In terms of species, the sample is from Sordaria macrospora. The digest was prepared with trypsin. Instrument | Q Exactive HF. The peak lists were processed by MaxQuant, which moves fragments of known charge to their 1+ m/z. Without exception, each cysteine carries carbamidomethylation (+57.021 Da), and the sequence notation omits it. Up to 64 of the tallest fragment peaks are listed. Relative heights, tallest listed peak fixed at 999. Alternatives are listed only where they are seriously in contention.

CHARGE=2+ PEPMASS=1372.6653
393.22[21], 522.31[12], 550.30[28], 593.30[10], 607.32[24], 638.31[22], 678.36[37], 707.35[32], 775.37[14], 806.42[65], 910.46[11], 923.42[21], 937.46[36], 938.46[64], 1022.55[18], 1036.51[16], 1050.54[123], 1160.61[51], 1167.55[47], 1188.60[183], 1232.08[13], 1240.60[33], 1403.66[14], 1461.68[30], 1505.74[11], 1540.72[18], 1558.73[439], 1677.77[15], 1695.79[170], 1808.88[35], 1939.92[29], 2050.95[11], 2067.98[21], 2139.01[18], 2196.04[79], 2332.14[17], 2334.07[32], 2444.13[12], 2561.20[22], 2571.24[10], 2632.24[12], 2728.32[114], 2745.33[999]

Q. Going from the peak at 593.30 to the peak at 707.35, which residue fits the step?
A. The observed gap, 114.05, agrees with the residue mass of asparagine (N), 114.04.

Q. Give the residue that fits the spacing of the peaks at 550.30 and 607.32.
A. The two peaks differ by 57.02; this matches glycine (G), residue mass 57.02.

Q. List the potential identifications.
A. IAVEHGAQMIHPGYGFLSENAEFAR
Probability: 99%

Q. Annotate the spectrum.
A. 393.22: y3, 593.30: y5, 707.35: y6, 923.42: y8, 1036.51: y9, 1240.60: y11, 1403.66: y12, 550.30: b5, 607.32: b6, 678.36: b7, 806.42: b8, 937.46: b9, 1050.54: b10, 1540.72: y14-NH3, 1677.77: y15-NH3, 1167.55: b22-H2O(2+), 1022.55: a10

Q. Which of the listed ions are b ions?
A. b5, b6, b7, b8, b9 and b10.